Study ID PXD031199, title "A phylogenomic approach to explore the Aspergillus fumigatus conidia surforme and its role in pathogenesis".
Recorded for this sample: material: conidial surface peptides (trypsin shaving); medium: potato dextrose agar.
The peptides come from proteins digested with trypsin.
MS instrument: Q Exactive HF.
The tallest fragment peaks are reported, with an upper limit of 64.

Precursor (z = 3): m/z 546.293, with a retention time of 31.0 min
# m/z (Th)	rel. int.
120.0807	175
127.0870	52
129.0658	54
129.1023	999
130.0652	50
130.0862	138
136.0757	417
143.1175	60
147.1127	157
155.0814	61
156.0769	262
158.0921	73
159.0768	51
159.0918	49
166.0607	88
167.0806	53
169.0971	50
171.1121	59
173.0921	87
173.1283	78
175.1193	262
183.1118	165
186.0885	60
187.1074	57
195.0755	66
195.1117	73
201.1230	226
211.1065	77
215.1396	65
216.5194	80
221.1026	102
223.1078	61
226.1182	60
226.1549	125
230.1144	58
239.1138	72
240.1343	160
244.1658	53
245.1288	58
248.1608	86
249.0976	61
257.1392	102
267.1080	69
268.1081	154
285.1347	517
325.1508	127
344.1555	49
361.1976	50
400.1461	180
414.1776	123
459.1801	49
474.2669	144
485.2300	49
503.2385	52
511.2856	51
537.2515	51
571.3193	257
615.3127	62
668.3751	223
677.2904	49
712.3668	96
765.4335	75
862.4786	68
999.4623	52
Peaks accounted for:
136.0757 → immonium Y
158.0921 → y1-NH3
169.0971 → b3-H2O++
175.1193 → y1
240.1343 → b2-H2O
474.2669 → y4
571.3193 → y5
615.3127 → internal PKYEP
668.3751 → y6
712.3668 → internal PKYEPP
765.4335 → y7
862.4786 → y8
Candidates, best first:
* EKPKYEPPPPPTTR (90%)
PTMs: none
Calculated mass: 1635.8621 Da
Precursor neutral mass: 1635.857 Da
Order not shown by the fragments: E1-E6, P11-T13